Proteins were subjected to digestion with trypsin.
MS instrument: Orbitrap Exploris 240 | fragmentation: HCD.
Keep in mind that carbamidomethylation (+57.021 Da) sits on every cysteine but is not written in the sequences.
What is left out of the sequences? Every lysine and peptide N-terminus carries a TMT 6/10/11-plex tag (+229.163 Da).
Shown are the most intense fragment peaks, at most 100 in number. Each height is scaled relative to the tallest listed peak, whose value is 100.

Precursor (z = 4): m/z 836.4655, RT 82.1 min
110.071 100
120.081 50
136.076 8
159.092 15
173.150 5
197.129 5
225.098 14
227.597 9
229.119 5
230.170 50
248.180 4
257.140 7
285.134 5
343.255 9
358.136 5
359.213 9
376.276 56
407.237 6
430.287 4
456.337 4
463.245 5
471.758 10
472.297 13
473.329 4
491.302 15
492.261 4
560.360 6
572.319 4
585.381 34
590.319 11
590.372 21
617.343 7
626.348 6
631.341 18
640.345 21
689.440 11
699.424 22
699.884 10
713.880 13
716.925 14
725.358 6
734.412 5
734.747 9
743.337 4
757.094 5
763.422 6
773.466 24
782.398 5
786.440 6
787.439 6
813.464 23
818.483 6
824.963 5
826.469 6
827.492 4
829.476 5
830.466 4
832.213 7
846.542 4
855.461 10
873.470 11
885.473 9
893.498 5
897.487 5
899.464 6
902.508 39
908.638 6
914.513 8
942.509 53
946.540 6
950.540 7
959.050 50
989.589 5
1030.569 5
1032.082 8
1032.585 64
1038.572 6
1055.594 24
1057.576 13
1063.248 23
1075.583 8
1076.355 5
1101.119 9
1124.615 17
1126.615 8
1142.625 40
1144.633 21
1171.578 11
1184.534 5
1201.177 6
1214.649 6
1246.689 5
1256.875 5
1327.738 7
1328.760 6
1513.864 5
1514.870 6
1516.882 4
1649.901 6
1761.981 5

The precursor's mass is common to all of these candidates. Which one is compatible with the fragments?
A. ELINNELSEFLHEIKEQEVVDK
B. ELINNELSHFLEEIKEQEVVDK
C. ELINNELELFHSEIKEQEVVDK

(B)
The b and y ions that match come to 24 for A, 29 for B and 22 for C.

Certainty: 0.99
Annotated peaks:
m/z 110.071: imm H
m/z 120.081: imm F
m/z 225.098: int(SH)
m/z 229.119: int(EV)
m/z 230.170: cleaved tag
m/z 257.140: int(HF-28)
m/z 285.134: int(HF)
m/z 358.136: int(NNE)
m/z 359.213: b1
m/z 376.276: y1
m/z 472.297: b2
m/z 491.302: y2
m/z 585.381: b3
m/z 590.372: y3
m/z 631.341: b9-18^2
m/z 640.345: b9^2
m/z 689.440: y4
m/z 699.424: b4
m/z 713.880: b10^2
m/z 716.925: y8^2
m/z 734.412: y14^3
m/z 734.747: y14^3 13C
m/z 763.422: y15^3
m/z 773.466: y9^2
m/z 813.464: b5
m/z 818.483: y5
m/z 829.476: y10-17^2
m/z 832.213: precursor-17^4
m/z 885.473: b18^3
m/z 893.498: y11-18^2
m/z 899.464: b13^2
m/z 902.508: y11^2
m/z 914.513: a6
m/z 942.509: b6
m/z 946.540: y6
m/z 950.540: y12-17^2
m/z 959.050: y12^2
m/z 1032.585: y13^2
m/z 1038.572: b7-17
m/z 1055.594: b7
m/z 1057.576: y7-18
m/z 1075.583: y7
m/z 1101.119: y14^2
m/z 1124.615: b8-18
m/z 1142.625: b8
m/z 1144.633: y15^2
m/z 1201.177: y16^2